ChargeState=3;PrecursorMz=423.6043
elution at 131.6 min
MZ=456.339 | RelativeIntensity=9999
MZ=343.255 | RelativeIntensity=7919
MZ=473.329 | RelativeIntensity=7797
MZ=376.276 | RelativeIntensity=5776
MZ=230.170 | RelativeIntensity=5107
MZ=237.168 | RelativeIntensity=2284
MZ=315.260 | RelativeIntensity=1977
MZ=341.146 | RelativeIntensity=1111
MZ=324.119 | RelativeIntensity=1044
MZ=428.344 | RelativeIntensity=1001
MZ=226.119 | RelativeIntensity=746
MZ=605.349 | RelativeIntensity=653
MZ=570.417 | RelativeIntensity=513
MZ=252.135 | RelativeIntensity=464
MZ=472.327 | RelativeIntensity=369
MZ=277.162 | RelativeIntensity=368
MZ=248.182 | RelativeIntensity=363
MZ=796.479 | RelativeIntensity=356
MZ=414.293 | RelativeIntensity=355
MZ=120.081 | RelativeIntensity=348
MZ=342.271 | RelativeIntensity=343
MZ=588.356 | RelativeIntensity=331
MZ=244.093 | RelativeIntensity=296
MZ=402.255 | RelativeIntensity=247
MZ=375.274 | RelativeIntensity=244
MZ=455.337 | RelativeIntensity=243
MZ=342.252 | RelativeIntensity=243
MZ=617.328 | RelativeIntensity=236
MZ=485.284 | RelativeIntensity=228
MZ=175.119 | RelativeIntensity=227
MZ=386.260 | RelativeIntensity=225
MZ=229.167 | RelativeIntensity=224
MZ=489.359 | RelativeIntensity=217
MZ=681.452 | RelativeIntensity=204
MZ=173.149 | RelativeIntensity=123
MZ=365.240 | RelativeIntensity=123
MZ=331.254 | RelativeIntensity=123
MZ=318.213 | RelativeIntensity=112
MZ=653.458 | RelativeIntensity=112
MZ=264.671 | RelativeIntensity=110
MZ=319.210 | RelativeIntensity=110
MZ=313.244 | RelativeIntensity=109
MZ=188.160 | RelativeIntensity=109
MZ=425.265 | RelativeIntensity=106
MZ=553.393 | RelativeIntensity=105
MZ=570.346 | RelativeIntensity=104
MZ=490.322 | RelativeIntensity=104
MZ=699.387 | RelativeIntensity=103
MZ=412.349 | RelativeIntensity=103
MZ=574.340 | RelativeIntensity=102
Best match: [TMT6plex]-LLPQDPK[TMT6plex] - 0.99
Molecular formula: C53[13C]8H103N11[15N]2O15
Calculated mass: 1267.7906 Da
Mass error: +0.4 ppm
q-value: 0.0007
Species: Homo sapiens
Precursor neutral mass: 1267.791 Da
Stretches of unproven order: none
Matched peaks:
456.339: b2
343.255: b1
473.329: y2
376.276: y1
230.170: whole tag
237.168: y2²⁺
315.260: a1
341.146: int PQD
428.344: a2
226.119: int PQ
796.479: b5
588.356: y3
244.093: int QD
681.452: b4
653.458: a4
553.393: b3
570.346: y3-H2O
699.387: y4-NH3

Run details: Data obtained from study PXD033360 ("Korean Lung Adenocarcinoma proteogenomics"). The analysed material came from Homo sapiens. The sample: material: lung tissue; clinical group: never-smoker lung adenocarcinoma without EGFR or ALK alteration; extract: tryptic peptides, high-pH reversed-phase fraction, global proteome; fraction: 13. The digest was prepared with trypsin. MS2 spectra: HCD, acquired on Q Exactive.